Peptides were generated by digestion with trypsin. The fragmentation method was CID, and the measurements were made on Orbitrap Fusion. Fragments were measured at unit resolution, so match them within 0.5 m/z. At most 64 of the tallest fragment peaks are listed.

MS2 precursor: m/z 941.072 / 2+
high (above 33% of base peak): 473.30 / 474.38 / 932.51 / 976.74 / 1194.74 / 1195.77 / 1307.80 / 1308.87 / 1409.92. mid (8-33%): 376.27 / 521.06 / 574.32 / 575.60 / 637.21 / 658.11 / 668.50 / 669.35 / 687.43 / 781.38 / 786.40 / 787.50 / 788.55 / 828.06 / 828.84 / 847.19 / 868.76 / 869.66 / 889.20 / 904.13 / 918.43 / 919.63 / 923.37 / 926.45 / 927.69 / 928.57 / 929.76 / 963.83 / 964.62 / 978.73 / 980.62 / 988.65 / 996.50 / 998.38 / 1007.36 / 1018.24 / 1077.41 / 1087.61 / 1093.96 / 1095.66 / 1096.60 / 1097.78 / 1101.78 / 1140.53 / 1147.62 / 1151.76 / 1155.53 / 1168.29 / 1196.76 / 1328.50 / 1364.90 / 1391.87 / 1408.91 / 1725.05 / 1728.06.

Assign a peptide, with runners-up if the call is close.
  [TMT6plex]-GSFFISQVVLTPK[TMT6plex]: probable

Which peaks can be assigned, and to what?
376.27 [y1+] | 473.30 [y2+] | 574.32 [y3+] | 687.43 [y4+] | 786.40 [y5+] | 521.06 [b3+] | 668.50 [b4+] | 781.38 [b5+] | 996.50 [b7+] | 1095.66 [b8+] | 1194.74 [b9+] | 1307.80 [b10+] | 1408.91 [b11+] | 1391.87 [b11-NH3+] | 932.51 [precursor-H2O++] | 669.35 [b4+ isotope]

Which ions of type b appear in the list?
b3, b4, b5, b7, b8, b9, b10 and b11.

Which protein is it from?
PI-PLC X domain-containing protein 3 (PLCXD3, Q63HM9), residues 240 to 252.